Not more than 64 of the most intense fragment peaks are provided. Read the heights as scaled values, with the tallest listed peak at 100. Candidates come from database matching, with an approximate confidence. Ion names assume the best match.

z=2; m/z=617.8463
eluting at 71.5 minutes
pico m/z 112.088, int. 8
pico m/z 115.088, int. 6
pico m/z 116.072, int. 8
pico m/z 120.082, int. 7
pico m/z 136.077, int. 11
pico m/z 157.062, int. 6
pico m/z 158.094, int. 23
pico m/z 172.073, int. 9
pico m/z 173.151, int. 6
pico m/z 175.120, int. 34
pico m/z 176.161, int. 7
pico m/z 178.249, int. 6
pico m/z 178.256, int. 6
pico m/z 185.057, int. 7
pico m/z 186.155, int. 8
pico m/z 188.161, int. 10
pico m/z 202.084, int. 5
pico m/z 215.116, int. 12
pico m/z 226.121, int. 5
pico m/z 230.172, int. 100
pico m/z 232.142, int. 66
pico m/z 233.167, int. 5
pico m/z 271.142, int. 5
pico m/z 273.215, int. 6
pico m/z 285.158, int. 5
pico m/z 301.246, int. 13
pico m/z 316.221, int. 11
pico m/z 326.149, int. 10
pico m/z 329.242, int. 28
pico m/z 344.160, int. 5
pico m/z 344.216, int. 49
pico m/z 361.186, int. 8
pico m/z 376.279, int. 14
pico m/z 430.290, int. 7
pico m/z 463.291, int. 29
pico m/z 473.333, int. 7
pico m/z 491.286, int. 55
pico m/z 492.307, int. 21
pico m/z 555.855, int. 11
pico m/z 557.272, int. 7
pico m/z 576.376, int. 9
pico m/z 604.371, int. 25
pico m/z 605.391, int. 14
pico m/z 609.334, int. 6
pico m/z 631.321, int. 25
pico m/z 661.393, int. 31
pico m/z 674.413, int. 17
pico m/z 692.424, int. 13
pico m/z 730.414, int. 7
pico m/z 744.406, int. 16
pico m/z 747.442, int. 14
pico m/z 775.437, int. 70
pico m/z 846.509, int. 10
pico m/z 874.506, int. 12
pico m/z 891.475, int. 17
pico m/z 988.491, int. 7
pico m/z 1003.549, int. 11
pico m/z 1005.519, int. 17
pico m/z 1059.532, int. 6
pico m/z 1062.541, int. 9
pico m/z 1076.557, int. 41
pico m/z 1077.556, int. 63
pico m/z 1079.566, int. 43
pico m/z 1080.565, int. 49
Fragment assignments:
  175.120 y1 +R
  232.142 y2 +G
  361.186 y3 +E
  631.321 y6 +GNV
  744.406 y7 +I
  891.475 y8 +F
  344.216 b1 +[TMT6plex]-N
  491.286 b2 +F
  604.371 b3 +I
  661.393 b4 +G
  775.437 b5 +N
  874.506 b6 +V
  1003.549 b7 +E
  158.094 y1-NH3
  215.116 y2-NH3
  344.160 y3-NH3
  557.272 y5-NH3
  316.221 a1
  463.291 a2
  576.376 a3
  747.442 a5
  846.509 a6
  609.334 precursor-NH3 2+
  172.073 int(GN)
  271.142 int(GNV)
  285.158 int(IGN)
  112.088 imm. R-NH3
  120.082 imm. F
  230.172 cleaved tag
Top hit: [TMT6plex]-NFIGNVEGR
Conf.: 0.99
Protein: Phosphate acyltransferase (plsX, B8FRS7)
Protein positions: 202-210
Protein's organism: Desulfitobacterium hafniense
Order not shown by the fragments: none

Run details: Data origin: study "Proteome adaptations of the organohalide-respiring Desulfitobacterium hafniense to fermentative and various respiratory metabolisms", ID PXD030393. In terms of species, the sample is from Desulfitobacterium hafniense DCB-2. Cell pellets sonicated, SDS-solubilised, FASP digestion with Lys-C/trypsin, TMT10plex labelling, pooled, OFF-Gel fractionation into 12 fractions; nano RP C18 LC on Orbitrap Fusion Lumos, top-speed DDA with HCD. The digesting enzyme was trypsin. Peptides were fragmented with HCD and the spectra were recorded on Orbitrap Fusion Lumos.